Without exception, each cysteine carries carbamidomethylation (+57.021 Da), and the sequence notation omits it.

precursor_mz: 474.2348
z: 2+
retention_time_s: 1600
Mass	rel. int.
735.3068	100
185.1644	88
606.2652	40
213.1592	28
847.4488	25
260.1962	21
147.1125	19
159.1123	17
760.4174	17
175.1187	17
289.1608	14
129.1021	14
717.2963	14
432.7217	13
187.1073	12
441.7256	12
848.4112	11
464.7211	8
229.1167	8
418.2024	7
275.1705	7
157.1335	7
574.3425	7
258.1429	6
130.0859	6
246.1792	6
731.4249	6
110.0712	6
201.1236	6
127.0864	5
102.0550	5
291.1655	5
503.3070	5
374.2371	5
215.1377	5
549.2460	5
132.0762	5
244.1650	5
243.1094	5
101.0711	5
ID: VIEGMEGGR
Est. probability: 0.99
Chemical formula: C38H66N12O14S
Calculated monoisotopic mass: 946.4542 Da
Precursor error: +0.9 ppm
Explained intensity: 53%
Order not fixed by the main ion series: V1-I2
Interpreted peaks: imm E at 102.06; y1 at 175.12; a2 at 185.16; b2 at 213.16; y3 at 289.16; y4 at 418.20; y5 at 549.25; y6 at 606.27; y7-H2O at 717.30; y7 at 735.31

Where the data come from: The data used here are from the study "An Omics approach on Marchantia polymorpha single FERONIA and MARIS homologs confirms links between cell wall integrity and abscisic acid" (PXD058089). The sample material stems from Marchantia polymorpha. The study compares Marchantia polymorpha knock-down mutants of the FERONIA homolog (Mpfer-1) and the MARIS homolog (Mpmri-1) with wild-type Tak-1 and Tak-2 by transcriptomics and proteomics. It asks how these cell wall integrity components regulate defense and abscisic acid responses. Conditions of this sample: run type: fraction series; material: thallus with rhizoids; pooled conditions: Tak-1, Tak-2, Mpfer-1, Mpmri-1; extract: strong cation exchange fractionation; fraction: SCX fraction 5. The proteins were cleaved with trypsin. Instrument: Q Exactive Plus (fragmentation by HCD).